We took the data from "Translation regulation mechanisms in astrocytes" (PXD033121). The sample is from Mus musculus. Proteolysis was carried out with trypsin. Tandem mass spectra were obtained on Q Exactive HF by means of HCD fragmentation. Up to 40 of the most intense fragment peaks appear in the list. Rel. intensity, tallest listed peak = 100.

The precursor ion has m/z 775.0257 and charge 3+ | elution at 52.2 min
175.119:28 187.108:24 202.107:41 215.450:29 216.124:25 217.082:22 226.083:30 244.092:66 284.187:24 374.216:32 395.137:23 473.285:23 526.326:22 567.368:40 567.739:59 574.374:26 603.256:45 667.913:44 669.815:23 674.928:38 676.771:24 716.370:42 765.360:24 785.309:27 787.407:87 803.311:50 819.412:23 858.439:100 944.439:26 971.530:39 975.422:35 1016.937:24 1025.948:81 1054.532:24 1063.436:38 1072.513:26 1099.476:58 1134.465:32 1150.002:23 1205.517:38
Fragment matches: 175.119 is y1; 217.082 is int. ES; 244.092 is int. QD; 374.216 is y3; 473.285 is y4; 567.739 is b10^2+; 603.256 is b11^2+; 676.771 is b12^2+; 716.370 is y6; 785.309 is b7-18; 787.407 is y7; 803.311 is b7; 858.439 is y8; 971.530 is y9; 975.422 is b18^2+; 1063.436 is b9; 1134.465 is b10; 1205.517 is b11
Best candidate: [Acetyl]-ADRDESSPYAAM[Oxidation]LAAQDVAQR (about even, 45%)